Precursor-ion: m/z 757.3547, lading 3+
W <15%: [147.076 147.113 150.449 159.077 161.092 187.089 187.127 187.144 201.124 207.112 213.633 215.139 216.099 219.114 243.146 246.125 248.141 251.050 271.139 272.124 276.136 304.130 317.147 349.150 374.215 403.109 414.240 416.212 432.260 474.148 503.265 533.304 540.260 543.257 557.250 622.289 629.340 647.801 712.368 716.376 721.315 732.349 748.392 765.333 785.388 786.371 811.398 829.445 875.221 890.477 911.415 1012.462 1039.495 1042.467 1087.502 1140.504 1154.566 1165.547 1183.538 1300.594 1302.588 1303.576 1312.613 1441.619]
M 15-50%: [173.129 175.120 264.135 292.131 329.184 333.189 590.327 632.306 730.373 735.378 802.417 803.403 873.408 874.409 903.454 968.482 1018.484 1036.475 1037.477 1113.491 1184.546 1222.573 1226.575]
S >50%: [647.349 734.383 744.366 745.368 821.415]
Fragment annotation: {"175.120": "y1", "333.189": "y3", "432.260": "y4", "533.304": "y5", "590.327": "y6", "647.349": "y7", "734.383": "y8", "821.415": "y9", "968.482": "y10", "1441.619": "y15", "721.315": "y15 2+", "317.147": "b3", "416.212": "b4", "730.373": "b8", "829.445": "b9", "1302.588": "b14", "629.340": "y7-H2O", "716.376": "y8-H2O", "803.403": "y9-H2O", "712.368": "b8-H2O", "161.092": "a2", "216.099": "int. GGT", "272.124": "int. VGD", "403.109": "int. GDDD"}
Suggested sequence: TSQVGSGLVGDDDAFSSGGTVSAR
Certainty: confident, 99%
Mods: none
Formula: C92H148N28O39
Monoisotopic mass: 2269.0458 Da
Error: -1.6 ppm
Intensity explained: 35%
Precursor neutral mass: 2269.042 Da

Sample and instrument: Sample species: Arabidopsis thaliana. The peptides result from digestion with trypsin.